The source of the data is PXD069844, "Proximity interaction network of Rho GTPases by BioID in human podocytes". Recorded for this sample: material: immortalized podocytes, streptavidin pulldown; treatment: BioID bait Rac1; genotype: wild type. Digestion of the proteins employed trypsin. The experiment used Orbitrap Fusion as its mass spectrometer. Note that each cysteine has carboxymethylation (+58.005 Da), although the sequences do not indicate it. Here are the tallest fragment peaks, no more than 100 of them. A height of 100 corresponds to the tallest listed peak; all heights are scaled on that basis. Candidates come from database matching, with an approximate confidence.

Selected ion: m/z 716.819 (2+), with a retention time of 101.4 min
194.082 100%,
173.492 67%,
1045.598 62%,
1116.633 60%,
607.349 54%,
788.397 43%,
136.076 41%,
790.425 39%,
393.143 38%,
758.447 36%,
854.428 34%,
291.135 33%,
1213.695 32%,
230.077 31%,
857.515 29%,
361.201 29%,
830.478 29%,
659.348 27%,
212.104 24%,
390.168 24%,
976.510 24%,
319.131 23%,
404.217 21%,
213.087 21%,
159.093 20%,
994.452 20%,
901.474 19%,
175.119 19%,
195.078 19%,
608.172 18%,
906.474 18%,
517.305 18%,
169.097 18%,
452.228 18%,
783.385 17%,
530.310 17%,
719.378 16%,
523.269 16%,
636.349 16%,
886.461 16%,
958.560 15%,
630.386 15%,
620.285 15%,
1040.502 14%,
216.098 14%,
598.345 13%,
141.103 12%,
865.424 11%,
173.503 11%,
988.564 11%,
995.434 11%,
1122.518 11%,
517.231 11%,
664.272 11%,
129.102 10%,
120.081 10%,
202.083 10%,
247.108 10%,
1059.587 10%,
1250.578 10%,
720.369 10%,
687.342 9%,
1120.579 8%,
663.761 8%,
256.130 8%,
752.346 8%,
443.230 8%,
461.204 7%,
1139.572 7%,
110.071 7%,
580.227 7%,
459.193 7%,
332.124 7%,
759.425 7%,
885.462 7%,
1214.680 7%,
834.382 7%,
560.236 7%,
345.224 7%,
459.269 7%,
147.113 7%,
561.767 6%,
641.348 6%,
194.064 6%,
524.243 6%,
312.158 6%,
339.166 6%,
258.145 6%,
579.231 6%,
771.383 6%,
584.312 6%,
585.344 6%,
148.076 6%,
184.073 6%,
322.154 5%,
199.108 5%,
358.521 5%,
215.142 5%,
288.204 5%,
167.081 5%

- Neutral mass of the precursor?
  The calculation (m/z − 1.00728) × 2 returns 1431.623 Da.

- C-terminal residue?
  R = arginine.

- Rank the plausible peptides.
  1) NDYWAM(+15.99)LAYNR (99%)

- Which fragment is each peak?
  y1+ at 175.119 | y3+ at 452.228 | y4+ at 523.269 | y5+ at 636.349 | y6+ at 783.385 | y7+ at 854.428 | y8+ at 1040.502 | b2+ at 230.077 | b3+ at 393.143 | b4+ at 579.231 | y7-CH4SO+ at 790.425 | y8-CH4SO+ at 976.510 | y9-CH4SO+ at 1139.572 | a2+ at 202.083 | Y immonium at 136.076 | W immonium at 159.093

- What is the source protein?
  WW domain-containing oxidoreductase (WWOX, Q9NZC7), residues 285 to 295.

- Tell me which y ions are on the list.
  y1, y3, y4, y5, y6, y7 and y8.

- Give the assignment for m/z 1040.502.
  m/z 1040.502 is assigned as y8+, that is, the last 8 residues (WAMLAYNR), charge 1+.